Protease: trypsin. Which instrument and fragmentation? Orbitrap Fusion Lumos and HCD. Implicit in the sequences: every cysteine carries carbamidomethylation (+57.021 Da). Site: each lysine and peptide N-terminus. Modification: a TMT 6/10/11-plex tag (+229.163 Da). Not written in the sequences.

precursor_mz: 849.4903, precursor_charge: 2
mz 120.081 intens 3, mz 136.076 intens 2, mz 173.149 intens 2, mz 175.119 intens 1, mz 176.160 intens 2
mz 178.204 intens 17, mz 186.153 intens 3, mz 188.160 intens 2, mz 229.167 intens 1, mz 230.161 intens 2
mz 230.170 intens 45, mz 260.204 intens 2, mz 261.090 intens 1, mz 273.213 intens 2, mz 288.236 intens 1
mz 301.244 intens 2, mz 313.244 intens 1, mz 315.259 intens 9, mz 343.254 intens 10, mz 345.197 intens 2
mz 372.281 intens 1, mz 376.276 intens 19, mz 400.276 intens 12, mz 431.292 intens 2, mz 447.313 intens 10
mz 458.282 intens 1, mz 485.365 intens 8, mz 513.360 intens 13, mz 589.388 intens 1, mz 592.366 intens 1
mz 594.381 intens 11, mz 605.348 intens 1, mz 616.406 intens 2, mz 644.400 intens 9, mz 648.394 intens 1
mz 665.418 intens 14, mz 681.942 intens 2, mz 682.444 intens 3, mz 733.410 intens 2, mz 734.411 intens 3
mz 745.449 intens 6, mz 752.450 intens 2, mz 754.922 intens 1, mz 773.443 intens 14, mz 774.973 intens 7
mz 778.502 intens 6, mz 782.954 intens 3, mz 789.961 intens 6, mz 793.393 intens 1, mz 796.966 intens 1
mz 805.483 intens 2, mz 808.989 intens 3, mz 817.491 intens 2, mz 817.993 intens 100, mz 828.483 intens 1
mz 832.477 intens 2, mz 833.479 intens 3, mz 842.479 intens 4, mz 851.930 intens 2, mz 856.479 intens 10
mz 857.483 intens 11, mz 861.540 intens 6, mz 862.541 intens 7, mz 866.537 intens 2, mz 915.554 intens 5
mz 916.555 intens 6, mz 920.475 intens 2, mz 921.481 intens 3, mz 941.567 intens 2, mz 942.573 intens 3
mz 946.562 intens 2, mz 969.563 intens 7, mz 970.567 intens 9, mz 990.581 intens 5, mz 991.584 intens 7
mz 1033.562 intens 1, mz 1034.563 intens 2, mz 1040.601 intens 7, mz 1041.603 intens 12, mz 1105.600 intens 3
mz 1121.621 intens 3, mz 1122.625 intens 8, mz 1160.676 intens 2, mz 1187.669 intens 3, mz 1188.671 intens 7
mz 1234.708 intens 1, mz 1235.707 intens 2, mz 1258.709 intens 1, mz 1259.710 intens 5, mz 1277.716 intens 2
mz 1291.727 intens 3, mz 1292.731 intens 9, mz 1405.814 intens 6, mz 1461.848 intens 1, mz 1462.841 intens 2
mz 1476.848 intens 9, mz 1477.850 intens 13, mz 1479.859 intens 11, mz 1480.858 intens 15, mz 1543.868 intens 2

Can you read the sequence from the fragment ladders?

The 2+ precursor at m/z 849.4903 corresponds to a neutral mass of 1696.966 Da.

Series: y; read from: C-terminus; start: water plus a proton (19.018):
y1 376.276: +357.258 = K(+229.16)
y2 447.313: +71.037 = A
y3 594.381: +147.068 = F
y4 665.418: +71.037 = A
y5 778.502: +113.084 = L/I
Going from the last y ion to the whole peptide (MH+): 919.47 = a gap (residues unknown)

b series (read from the N-terminus; start 1.007, a proton):
b1 343.254: +342.247 = L/I with the terminal +229.16
b2 400.276: +57.022 = G
b3 513.360: +113.084 = L/I
b4 644.400: +131.040 = M
b5 773.443: +129.043 = E
b6 920.475: +147.032 = M(+15.99)
b7 1033.562: +113.087 = L/I

The assignment is LGLMEM(ox)IAFAK, and calculation gives its mass as 1696.966 Da. The steps do not tell L from I, so the letters chosen there are not shown by the ladders.

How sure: 99%
Identified fragments:
immonium F: 120.081
intact tag: 230.170
a(1): 315.259
b(1): 343.254
a(2): 372.281
y(1): 376.276
b(2): 400.276
y(2): 447.313
a(3): 485.365
b(3): 513.360
y(3): 594.381
a(4): 616.406
b(4): 644.400
y(4)-NH3: 648.394
y(4): 665.418
a(5): 745.449
b(5): 773.443
y(5): 778.502
p-CH4SO²⁺: 817.491
b(6)-CH4SO: 856.479
b(6)-CH4SO M+1: 857.483
y(6)-CH4SO: 861.540
b(6): 920.475
b(7)-CH4SO: 969.563
b(7)-CH4SO M+1: 970.567
y(7)-CH4SO: 990.581
b(7): 1033.562
b(8)-CH4SO: 1040.601
y(8)-CH4SO: 1121.621
b(9)-CH4SO: 1187.669
y(9)-CH4SO: 1234.708
b(10)-CH4SO: 1258.709
y(10)-CH4SO: 1291.727